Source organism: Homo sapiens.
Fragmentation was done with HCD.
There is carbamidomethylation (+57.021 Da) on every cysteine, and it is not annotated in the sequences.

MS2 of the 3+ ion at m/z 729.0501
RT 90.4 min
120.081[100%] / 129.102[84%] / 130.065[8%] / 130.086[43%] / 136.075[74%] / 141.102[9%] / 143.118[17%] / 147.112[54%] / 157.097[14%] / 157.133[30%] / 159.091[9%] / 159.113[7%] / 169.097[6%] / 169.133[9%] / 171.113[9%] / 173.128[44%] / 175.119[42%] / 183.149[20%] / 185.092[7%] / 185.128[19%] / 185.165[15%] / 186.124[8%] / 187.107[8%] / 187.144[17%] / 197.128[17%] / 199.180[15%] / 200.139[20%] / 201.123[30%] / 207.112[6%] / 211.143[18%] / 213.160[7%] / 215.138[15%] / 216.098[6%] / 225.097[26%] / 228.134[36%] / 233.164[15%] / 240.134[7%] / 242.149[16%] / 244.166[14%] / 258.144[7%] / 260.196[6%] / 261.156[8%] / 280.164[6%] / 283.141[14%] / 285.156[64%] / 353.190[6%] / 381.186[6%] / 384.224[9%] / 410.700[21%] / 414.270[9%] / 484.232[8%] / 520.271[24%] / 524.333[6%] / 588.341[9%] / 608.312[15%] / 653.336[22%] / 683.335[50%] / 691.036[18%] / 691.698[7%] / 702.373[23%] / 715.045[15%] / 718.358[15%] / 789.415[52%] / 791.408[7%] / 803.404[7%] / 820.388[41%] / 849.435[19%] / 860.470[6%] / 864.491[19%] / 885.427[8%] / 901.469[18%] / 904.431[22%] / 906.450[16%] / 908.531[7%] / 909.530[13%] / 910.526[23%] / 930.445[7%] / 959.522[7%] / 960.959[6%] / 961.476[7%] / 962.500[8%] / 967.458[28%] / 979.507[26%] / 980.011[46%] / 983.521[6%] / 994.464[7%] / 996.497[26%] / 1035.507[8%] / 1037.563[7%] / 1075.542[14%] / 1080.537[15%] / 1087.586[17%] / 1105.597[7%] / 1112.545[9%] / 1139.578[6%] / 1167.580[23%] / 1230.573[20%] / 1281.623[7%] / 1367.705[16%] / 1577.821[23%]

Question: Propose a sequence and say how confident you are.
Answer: [Carbamyl]-AIGVSHPLSISIFHYGTSQK
Match probability: 0.99
Next best: none

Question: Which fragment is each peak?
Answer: Imm-F = 120.081; y1-H2O = 129.102; y1-NH3 = 130.086; Imm-Y = 136.075; internal IG-CO = 143.118; y1 = 147.112; internal GV = 157.097; internal VS-CO = 159.113; internal VS-H2O = 169.097; internal IG = 171.113; internal LS-CO = 173.128; internal PL-CO = 183.149; internal VS = 187.107; a2 = 200.139; internal LS = 201.123; internal PL = 211.143; internal SQ = 216.098; internal SH = 225.097; b2 = 228.134; y2-NH3 = 258.144; b3 = 285.156; b7^2+ = 353.190; internal GVSH = 381.186; b4 = 384.224; y7^2+ = 410.700; y8^2+ = 484.232; y5 = 520.271; b6 = 608.312; y18^3+ = 653.336; y6 = 683.335; y19^3+ = 691.036; y14^2+ = 789.415; y7 = 820.388; y15-NH3^2+ = 849.435; y16^2+ = 901.469; y8 = 967.458; y18^2+ = 979.507; y18^2+ iso1 = 980.011; y9 = 1080.537; b11-H2O = 1087.586; b11 = 1105.597; y10 = 1167.580; y12 = 1367.705; y14 = 1577.821